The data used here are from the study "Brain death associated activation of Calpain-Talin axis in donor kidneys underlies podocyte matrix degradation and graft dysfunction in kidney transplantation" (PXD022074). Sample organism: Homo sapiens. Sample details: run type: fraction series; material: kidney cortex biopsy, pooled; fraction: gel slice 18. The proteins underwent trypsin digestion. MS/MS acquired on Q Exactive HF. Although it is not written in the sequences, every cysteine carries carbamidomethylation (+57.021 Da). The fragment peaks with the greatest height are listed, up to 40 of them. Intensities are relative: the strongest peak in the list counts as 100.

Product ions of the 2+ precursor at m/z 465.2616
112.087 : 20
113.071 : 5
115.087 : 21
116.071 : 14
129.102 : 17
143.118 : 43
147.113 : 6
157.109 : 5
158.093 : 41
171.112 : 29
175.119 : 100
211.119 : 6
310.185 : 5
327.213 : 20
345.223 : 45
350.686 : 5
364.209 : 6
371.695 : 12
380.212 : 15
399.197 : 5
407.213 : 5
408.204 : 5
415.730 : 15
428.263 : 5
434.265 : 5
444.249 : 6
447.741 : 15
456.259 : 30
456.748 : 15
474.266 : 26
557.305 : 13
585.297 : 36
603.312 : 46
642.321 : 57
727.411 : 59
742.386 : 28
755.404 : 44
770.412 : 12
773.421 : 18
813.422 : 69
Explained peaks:
ion	m/z
y1 +R	175.119
y3 +GL	345.223
y4 +E	474.266
y5 +E	603.312
y6²⁺ +R	380.212
y7²⁺ +A	415.730
b2 +VA	171.112
b3 +R	327.213
b4 +E	456.259
b5 +E	585.297
b6 +G	642.321
b7 +L	755.404
y1-H2O	157.109
y1-NH3	158.093
y6-NH3	742.386
y6-NH3²⁺	371.695
y7-NH3	813.422
y7-NH3²⁺	407.213
b3-NH3	310.185
a2	143.118
a4	428.263
a5	557.305
a7	727.411
precursor-NH3²⁺	456.748
R-NH3 immonium	112.087
Sequences that fit:
* VAREEGLR, high
PTMs: none
Elemental formula: C38H68N14O13
Bond coverage: 7 of 7
Protein match: Mitochondrial dicarboxylate carrier (SLC25A10, Q9UBX3)
Location: 151-158
Protein's organism: Homo sapiens
Neutral mass: 928.509 Da